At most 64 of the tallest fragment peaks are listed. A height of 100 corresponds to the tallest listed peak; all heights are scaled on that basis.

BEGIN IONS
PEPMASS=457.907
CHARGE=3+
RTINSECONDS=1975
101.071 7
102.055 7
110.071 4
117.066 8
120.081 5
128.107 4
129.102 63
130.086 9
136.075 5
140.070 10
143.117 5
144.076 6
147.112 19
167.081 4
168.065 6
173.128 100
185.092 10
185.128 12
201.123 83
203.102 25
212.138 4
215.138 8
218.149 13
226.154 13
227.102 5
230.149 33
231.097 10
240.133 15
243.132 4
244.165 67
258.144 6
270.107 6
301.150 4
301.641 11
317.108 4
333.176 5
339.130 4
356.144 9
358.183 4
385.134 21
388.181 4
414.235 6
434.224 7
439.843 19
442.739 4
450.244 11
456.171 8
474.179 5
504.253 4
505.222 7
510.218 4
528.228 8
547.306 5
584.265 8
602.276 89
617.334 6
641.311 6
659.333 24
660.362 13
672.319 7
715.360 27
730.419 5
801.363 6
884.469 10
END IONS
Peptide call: TEEKPEETAIPK - good
Mods: none; Chemical formula: C59H98N14O23; Monoisotopic mass: 1370.6929 Da; Cleavages seen: 4 of 11; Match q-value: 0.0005; Residues the ladder does not order: T1-E2, E3-K4, P5-I10
Ions assigned:
immonium E	102.055
y(1)-H2O	129.102
y(1)-NH3	130.086
y(1)	147.112
a(2)	203.102
y(2)-H2O	226.154
b(2)	231.097
y(2)	244.165
y(8)-NH3 2+	434.224
y(8) 2+	442.739
y(8)	884.469

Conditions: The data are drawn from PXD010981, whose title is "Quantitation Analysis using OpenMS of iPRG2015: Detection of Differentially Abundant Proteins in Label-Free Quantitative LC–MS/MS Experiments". The sample is from Saccharomyces cerevisiae. The sample: strain: S288c (ATCC 204508); material: tryptic digest of whole cells with spiked-in protein digests; spike-in mixture: sample 1. Cleavage enzyme: trypsin. MS/MS on Q Exactive, fragmentation by HCD.